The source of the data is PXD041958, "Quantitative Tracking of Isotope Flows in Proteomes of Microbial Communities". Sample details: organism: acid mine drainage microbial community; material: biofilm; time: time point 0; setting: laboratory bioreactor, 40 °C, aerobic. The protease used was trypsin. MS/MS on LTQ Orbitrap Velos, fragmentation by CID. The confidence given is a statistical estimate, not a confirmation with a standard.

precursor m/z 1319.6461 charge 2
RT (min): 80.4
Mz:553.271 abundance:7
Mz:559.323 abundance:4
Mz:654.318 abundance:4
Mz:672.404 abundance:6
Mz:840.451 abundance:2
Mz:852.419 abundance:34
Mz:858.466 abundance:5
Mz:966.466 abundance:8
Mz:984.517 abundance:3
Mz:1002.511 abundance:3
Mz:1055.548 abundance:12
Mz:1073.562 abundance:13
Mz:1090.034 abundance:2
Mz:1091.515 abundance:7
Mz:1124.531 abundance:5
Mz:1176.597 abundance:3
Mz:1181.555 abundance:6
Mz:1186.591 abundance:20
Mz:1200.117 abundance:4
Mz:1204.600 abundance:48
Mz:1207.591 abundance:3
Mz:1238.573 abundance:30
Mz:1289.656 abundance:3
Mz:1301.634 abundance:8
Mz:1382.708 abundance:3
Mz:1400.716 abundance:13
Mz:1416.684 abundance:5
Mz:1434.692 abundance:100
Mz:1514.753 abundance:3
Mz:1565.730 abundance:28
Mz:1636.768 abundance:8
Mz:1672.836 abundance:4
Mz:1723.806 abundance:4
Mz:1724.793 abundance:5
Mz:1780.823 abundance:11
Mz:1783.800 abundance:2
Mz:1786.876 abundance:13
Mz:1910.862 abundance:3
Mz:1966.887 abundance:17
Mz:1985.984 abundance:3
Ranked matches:
1. IGAFALVGEGSAMPVGGGTNPTTTYNR	confident
Chemical formula: C114H180N32O38S; Precursor mass error: -3.1 ppm; Backbone bonds with an ion: 14 of 26; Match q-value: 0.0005; Measured neutral mass: 2637.278 Da; Stretches of unproven order: I1-A5, L6-V7, G8-E9, P14-V15, G18-T19, P21-T22, T24-R27
What each peak is: 553.271 (y4) | 654.318 (y5) | 672.404 (b7) | 840.451 (b9-H2O) | 852.419 (y7) | 858.466 (b9) | 966.466 (y8) | 984.517 (b11-H2O) | 1002.511 (b11) | 1055.548 (b12-H2O) | 1073.562 (b12) | 1090.034 (y22^2) | 1124.531 (y10) | 1176.597 (a13) | 1181.555 (y11) | 1186.591 (b13-H2O) | 1204.600 (b13) | 1238.573 (y12) | 1382.708 (b15-H2O) | 1400.716 (b15) | 1416.684 (y14-H2O) | 1434.692 (y14) | 1514.753 (b17) | 1565.730 (y15) | 1636.768 (y16) | 1672.836 (b19) | 1723.806 (y17) | 1780.823 (y18) | 1786.876 (b20) | 1966.887 (y20)